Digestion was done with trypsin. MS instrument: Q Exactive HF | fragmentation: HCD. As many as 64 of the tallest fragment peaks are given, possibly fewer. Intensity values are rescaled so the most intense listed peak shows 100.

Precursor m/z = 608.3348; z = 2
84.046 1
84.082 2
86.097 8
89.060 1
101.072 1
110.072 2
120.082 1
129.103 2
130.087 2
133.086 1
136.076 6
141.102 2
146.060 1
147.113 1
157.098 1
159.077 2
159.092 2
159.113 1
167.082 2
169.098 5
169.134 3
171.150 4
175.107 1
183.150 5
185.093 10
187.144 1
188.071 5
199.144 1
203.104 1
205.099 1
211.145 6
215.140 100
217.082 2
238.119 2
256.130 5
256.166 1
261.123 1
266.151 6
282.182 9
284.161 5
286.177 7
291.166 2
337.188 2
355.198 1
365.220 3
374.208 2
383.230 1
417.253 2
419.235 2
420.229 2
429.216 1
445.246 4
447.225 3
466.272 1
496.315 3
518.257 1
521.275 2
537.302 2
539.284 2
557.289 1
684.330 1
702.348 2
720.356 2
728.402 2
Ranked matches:
  TTAPSVYPLAPV, 0.70
Measured neutral mass: 1214.655 Da
What each peak is:
86.10  L/I immonium
136.08  Y immonium
141.10  internal AP-CO
169.10  internal AP
175.11  a2
183.15  internal PL-CO
185.09  b2-H2O
203.10  b2
211.15  internal PL
215.14  y2
256.13  b3-H2O
261.12  internal YP
266.15  internal PSV-H2O
282.18  internal PLA
284.16  internal PSV
286.18  y3
355.20  internal APSV
374.21  internal YPL
445.25  internal YPLA
447.23  internal PSVY
496.32  y5
539.28  b6-H2O
557.29  b6
702.35  b7-H2O
720.36  b7